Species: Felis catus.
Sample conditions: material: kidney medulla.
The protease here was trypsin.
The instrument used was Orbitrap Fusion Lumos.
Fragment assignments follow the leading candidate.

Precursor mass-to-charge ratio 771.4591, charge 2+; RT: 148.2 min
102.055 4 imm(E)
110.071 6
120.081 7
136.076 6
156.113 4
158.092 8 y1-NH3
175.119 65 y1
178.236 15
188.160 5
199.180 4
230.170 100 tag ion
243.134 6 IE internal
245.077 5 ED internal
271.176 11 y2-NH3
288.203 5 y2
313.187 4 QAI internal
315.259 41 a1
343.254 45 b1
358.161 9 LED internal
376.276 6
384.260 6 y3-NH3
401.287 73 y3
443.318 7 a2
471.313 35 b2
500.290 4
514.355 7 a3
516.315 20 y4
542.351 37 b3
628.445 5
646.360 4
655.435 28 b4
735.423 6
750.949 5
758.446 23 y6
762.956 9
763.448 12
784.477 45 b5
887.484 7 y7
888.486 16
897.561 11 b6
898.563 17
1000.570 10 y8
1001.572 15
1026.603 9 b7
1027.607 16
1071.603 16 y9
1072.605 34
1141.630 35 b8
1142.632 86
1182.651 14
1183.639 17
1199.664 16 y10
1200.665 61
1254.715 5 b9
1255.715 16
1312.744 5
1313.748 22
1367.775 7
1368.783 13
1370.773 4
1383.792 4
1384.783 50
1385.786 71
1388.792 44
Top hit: [TMT6plex]-IQAIELEDLLR
Posterior probability: 0.99
Also possible: none
PTMs: a TMT 6/10/11-plex tag on the N-terminus
Chemical formula: C66[13C]4H121N16[15N]O21
Theoretical neutral mass: 1540.9027 Da
Precursor mass error: +0.6 ppm
Bond coverage: 10 of 10
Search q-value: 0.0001
Source protein: Biglycan (ATP2B3, A0ABI7VSF1)
Residues: 334-344
Order not shown by the fragments: none